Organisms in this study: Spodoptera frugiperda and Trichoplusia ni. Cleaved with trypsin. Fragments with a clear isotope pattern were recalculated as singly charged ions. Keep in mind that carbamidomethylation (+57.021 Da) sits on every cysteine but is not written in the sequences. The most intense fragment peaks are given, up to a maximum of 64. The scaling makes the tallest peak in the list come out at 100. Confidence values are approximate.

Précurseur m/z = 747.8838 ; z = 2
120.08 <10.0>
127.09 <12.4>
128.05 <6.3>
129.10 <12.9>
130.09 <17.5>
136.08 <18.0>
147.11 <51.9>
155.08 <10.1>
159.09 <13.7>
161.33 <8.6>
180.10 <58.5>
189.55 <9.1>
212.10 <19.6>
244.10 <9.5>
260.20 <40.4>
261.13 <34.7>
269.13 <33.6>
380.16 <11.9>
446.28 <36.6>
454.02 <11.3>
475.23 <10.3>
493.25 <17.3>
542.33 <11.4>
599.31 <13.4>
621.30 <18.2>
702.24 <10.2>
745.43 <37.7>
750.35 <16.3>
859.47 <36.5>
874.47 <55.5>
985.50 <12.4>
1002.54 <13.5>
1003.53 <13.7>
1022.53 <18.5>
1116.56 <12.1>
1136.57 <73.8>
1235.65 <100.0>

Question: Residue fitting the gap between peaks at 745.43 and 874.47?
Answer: The observed gap, 129.04, agrees with the residue mass of glutamate (E), 129.04.

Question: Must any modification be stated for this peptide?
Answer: Yes, cyclisation to pyroglutamate on the N-terminus.

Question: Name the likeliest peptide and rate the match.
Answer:
1) [-17.0265]-QLGPNQEGELWIK (confidence 99%)

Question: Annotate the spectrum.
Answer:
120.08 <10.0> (unknown)
127.09 <12.4> (int GP-28)
128.05 <6.3> (unknown)
129.10 <12.9> (y1-18)
130.09 <17.5> (y1-17)
136.08 <18.0> (unknown)
147.11 <51.9> (y1)
155.08 <10.1> (int GP)
159.09 <13.7> (imm W)
161.33 <8.6> (unknown)
180.10 <58.5> (unknown)
189.55 <9.1> (unknown)
212.10 <19.6> (int PN)
244.10 <9.5> (unknown)
260.20 <40.4> (y2)
261.13 <34.7> (unknown)
269.13 <33.6> (int GPN)
380.16 <11.9> (unknown)
446.28 <36.6> (y3)
454.02 <11.3> (unknown)
475.23 <10.3> (b5-18)
493.25 <17.3> (b5)
542.33 <11.4> (y4-17)
599.31 <13.4> (unknown)
621.30 <18.2> (b6)
702.24 <10.2> (unknown)
745.43 <37.7> (y6)
750.35 <16.3> (b7)
859.47 <36.5> (unknown)
874.47 <55.5> (y7)
985.50 <12.4> (y8-17)
1002.54 <13.5> (y8)
1003.53 <13.7> (unknown)
1022.53 <18.5> (unknown)
1116.56 <12.1> (y9)
1136.57 <73.8> (unknown)
1235.65 <100.0> (unknown)

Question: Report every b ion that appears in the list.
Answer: b5, b6 and b7.

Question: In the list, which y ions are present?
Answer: y1, y2, y3, y6, y7, y8 and y9.